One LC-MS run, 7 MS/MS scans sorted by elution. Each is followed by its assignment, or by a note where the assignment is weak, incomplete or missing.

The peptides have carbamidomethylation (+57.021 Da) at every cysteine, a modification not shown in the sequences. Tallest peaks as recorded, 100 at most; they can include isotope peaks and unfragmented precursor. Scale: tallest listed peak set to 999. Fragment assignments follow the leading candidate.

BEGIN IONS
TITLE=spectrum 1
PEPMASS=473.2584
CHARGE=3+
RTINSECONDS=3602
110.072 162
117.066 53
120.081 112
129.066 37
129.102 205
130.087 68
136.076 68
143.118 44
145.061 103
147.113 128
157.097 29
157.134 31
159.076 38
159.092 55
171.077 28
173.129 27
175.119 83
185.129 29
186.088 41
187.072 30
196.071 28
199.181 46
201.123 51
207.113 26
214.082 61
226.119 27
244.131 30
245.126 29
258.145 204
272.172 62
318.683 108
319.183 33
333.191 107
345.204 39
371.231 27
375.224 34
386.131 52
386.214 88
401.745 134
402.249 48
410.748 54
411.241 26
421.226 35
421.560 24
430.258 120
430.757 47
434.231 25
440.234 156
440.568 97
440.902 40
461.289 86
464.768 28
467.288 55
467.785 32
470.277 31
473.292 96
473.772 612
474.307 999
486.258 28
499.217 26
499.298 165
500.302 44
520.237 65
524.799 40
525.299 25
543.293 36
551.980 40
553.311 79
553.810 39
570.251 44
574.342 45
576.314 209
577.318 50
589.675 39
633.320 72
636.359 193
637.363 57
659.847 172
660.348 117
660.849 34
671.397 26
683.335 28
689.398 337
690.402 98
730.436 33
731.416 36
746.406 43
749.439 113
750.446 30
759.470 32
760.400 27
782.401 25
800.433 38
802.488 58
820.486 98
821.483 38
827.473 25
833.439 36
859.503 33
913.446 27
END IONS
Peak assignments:
175.119 y_1
272.172 y_2
386.214 y_3
499.298 y_4
636.359 y_5
318.683 y_5²⁺
749.439 y_6
375.224 y_6²⁺
820.486 y_7
410.748 y_7²⁺
467.288 y_8²⁺
524.799 y_9²⁺
553.311 y_10²⁺
421.226 y_12³⁺
659.847 y_13²⁺
440.234 y_13³⁺
157.097 b_2
244.131 b_3
782.401 b_9
226.119 b_3-H2O
129.102 a_2
196.071 internal GSS(-18.01)-H2O
214.082 internal GSS(-18.01)
110.072 imm(H)
319.183 y_5²⁺+i
421.560 y_12³⁺+i
440.568 y_13³⁺+i
440.902 y_13³⁺+2i
467.785 y_8²⁺+i
500.302 y_4+i
525.299 y_9²⁺+i
553.810 y_10²⁺+i
637.363 y_5+i
660.348 y_13²⁺+i
660.849 y_13²⁺+2i
750.446 y_6+i
821.483 y_7+i
Suggested sequence: VGSS(-18.01)GDIALHLNPR
ID confidence: 0.70
Lower-ranked matches: VGS(-18.01)SGDIALHLNPR, 0.20
The peaks do not settle the modification site.

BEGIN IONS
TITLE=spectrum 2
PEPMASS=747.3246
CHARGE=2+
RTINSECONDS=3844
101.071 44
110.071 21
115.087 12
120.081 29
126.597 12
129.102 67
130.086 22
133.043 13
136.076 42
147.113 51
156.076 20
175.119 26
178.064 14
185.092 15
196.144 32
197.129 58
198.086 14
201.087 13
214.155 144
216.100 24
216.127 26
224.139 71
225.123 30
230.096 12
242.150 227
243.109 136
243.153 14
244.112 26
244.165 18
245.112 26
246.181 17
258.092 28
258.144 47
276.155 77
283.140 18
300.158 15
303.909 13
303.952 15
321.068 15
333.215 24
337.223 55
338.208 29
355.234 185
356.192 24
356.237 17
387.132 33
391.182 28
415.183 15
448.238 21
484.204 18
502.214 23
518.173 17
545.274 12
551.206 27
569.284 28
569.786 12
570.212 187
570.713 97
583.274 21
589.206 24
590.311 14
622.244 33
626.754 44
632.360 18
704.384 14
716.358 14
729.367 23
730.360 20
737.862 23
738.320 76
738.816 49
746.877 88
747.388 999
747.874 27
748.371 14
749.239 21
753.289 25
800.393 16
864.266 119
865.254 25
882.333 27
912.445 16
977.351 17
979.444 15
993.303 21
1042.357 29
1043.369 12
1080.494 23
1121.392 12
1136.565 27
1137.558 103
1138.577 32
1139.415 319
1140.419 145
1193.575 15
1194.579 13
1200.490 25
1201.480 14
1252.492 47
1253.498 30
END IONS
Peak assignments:
147.113 y_1
276.155 y_2
391.182 y_3
622.244 y_5
753.289 y_6
882.333 y_7
1042.357 y_8
1139.415 y_9
570.212 y_9²⁺
1252.492 y_10
626.754 y_10²⁺
242.150 b_2
355.234 b_3
129.102 y_1-H2O
130.086 y_1-NH3
258.144 y_2-H2O
224.139 b_2-H2O
225.123 b_2-NH3
337.223 b_3-H2O
338.208 b_3-NH3
1200.490 b_10-H2O
101.071 a_1
214.155 a_2
738.320 precursor-H2O²⁺
230.096 internal PC-CO
258.092 internal PC
387.132 internal PCE
518.173 internal PCEM
749.239 internal PCEMAC
133.043 imm(C(cam))
243.153 b_2+i
356.237 b_3+i
570.713 y_9²⁺+i
738.816 precursor-H2O²⁺+i
1140.419 y_9+i
1253.498 y_10+i
Suggested sequence: QLLPCEMACN(+0.98)EK
ID confidence: 0.99
Modified residues: deamidation on N10

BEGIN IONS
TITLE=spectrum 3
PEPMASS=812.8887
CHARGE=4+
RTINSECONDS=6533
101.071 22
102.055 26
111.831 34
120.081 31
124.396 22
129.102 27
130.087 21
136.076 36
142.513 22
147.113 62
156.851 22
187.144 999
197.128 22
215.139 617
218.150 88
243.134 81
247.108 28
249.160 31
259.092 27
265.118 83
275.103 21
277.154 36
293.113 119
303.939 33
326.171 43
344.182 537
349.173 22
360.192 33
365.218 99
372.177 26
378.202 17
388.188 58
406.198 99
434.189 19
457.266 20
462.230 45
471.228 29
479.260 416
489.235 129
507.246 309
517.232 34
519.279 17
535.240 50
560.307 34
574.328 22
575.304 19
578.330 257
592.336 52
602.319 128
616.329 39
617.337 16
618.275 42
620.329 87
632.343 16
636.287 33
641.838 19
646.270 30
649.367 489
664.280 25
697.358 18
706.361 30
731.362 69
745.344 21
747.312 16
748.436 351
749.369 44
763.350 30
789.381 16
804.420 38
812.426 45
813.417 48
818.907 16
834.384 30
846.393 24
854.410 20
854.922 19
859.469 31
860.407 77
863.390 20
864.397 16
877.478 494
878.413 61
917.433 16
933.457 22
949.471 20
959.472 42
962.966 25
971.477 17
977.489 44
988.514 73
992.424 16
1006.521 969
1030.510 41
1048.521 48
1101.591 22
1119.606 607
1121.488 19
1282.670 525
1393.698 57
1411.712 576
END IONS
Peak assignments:
147.113 y_1
349.173 y_3
519.279 y_5
616.329 y_6
863.390 y_8
992.424 y_9
1121.488 y_10
1393.698 b_14
697.358 b_14²⁺
818.907 b_16²⁺
854.410 b_17²⁺
971.477 b_19²⁺
129.102 y_1-H2O
130.087 y_1-NH3
962.966 b_19-NH3²⁺
101.071 imm(Q)
102.055 imm(E)
120.081 imm(F)
617.337 y_6+i
864.397 y_8+i
Suggested sequence: HKQSGGSVGALEELENAFSLAEESCPGISDK picked at isotope +2
ID confidence: 0.90
Modified residues: only the fixed ones

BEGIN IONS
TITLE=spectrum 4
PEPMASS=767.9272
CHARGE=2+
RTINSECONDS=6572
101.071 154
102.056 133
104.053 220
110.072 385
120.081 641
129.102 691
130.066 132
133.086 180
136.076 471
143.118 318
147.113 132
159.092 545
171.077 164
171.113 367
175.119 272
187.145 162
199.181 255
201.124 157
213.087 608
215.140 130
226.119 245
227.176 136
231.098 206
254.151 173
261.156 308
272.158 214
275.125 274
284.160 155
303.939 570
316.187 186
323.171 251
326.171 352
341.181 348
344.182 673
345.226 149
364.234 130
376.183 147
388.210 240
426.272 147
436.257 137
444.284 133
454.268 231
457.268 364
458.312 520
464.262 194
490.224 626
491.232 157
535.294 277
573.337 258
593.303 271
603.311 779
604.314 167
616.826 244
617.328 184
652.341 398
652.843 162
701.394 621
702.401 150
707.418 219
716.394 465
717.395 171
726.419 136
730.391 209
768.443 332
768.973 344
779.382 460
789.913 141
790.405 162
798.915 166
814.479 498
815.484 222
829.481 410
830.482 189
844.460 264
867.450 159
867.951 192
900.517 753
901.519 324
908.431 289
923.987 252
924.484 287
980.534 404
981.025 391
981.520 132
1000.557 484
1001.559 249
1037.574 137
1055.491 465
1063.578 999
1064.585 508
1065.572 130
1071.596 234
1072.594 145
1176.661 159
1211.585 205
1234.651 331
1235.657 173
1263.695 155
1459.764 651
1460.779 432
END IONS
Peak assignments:
147.113 y_1
261.156 y_2
376.183 y_3
490.224 y_4
603.311 y_5
716.394 y_6
829.481 y_7
900.517 y_8
1063.578 y_9
1176.661 y_10
1263.695 y_11
171.113 b_2
272.158 b_3
129.102 y_1-H2O
254.151 b_3-H2O
341.181 b_4-H2O
454.268 b_5-H2O
143.118 a_2
136.076 imm(Y)
491.232 y_4+i
604.314 y_5+i
717.395 y_6+i
830.482 y_7+i
901.519 y_8+i
1064.585 y_9+i
Suggested sequence: GLTSLYALILNN(+0.98)NK
ID confidence: 0.85
Lower-ranked matches: GLTSLYALILNNN(+0.98)K, 0.10
The peaks do not settle the modification site.
Modified residues: deamidation on N12

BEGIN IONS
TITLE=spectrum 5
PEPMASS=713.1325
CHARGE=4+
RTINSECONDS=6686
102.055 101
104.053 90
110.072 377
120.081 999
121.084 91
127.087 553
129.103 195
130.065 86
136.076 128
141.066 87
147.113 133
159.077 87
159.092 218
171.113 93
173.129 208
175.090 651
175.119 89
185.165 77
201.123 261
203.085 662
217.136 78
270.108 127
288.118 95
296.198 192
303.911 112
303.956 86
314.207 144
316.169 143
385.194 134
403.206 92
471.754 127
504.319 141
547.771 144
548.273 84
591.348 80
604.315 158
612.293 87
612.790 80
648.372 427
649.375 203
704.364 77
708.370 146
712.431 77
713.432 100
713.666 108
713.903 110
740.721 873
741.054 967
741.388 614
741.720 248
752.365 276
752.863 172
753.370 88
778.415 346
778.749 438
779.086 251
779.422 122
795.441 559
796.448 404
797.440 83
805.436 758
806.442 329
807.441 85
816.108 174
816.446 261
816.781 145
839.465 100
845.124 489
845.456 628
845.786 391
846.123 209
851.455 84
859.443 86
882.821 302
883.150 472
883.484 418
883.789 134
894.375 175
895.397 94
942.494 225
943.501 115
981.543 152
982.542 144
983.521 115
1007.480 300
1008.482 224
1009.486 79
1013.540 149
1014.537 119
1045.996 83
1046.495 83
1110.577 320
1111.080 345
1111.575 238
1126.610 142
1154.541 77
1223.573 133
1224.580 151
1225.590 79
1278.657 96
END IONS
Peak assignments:
175.119 y_1
805.436 y_6
942.494 y_7
471.754 y_7²⁺
1013.540 y_8
1126.610 y_9
1110.577 y_19²⁺
740.721 y_19³⁺
778.415 y_20³⁺
816.108 y_21³⁺
845.124 y_22³⁺
882.821 y_23³⁺
203.085 b_2
316.169 b_3
403.206 b_4
385.194 b_4-H2O
175.090 a_2
141.066 internal SA-H2O
159.077 internal SA
173.129 internal LS-CO
201.123 internal LS
296.198 internal LSL-H2O
314.207 internal LSL
104.053 imm(M)
110.072 imm(H)
120.081 imm(F)
159.092 imm(W)
121.084 imm(F)+i
741.054 y_19³⁺+i
741.388 y_19³⁺+2i
741.720 y_19³⁺+3i
778.749 y_20³⁺+i
779.086 y_20³⁺+2i
779.422 y_20³⁺+3i
806.442 y_6+i
807.441 y_6+2i
816.446 y_21³⁺+i
816.781 y_21³⁺+2i
845.456 y_22³⁺+i
845.786 y_22³⁺+2i
846.123 y_22³⁺+3i
883.150 y_23³⁺+i
883.484 y_23³⁺+2i
943.501 y_7+i
1014.537 y_8+i
1111.080 y_19²⁺+i
1111.575 y_19²⁺+2i
Suggested sequence: AMLSLLPQDRPSAGWVLAHPLFWSR picked at isotope +1
ID confidence: 0.90
Modified residues: none

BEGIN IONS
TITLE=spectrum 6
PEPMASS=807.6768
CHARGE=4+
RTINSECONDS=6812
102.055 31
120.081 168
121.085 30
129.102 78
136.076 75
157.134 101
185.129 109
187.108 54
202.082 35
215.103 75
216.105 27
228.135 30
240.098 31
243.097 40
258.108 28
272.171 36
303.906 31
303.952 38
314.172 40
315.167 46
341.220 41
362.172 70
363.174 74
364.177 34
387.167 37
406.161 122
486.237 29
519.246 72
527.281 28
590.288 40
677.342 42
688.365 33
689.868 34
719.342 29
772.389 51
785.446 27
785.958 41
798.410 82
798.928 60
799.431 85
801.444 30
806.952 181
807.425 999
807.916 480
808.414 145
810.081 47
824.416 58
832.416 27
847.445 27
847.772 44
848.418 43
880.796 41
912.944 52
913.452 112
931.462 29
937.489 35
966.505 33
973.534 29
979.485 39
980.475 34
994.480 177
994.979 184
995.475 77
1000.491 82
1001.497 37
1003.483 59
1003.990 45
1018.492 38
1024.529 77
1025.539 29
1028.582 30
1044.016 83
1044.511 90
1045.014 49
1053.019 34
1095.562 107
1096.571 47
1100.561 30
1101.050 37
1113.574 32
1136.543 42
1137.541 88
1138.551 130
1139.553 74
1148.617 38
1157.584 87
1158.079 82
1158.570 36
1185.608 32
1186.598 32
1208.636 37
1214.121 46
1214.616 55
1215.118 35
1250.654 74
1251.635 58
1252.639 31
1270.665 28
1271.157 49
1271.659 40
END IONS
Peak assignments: -
Suggested sequence: none found

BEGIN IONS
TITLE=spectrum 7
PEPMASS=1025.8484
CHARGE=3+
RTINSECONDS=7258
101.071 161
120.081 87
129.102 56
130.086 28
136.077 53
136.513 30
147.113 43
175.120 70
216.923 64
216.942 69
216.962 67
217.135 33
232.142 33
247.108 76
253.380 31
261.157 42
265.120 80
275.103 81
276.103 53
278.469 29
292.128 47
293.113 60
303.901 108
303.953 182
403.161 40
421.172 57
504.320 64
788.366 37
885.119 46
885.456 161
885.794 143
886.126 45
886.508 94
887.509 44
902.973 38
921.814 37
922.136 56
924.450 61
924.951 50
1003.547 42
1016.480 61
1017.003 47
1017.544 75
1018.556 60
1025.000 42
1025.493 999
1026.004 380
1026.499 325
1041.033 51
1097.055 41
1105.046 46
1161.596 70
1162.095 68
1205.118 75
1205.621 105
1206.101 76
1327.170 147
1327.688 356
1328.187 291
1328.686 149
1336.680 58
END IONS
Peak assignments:
175.120 y_1
886.508 y_7
1017.544 y_8
1041.033 y_17²⁺
1105.046 y_18²⁺
1161.596 y_19²⁺
1205.118 y_20²⁺
1327.170 y_22²⁺
885.119 y_22³⁺
293.113 b_2
421.172 b_3
275.103 b_2-H2O
403.161 b_3-H2O
265.120 a_2
101.071 imm(Q)
120.081 imm(F)
136.077 imm(Y)
885.456 y_22³⁺+i
885.794 y_22³⁺+2i
886.126 y_22³⁺+3i
887.509 y_7+i
1018.556 y_8+i
1162.095 y_19²⁺+i
1205.621 y_20²⁺+i
Suggested sequence: EYQPFSLQCEAVYEALKMPYQILPR picked at isotope +2
ID confidence: 0.90
Modified residues: only the fixed ones

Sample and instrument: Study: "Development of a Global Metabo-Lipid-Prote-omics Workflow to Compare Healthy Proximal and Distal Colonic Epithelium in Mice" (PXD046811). Species: Mus musculus. Proteolytic enzyme: trypsin. Instrument: Q Exactive HF-X; fragmentation: HCD.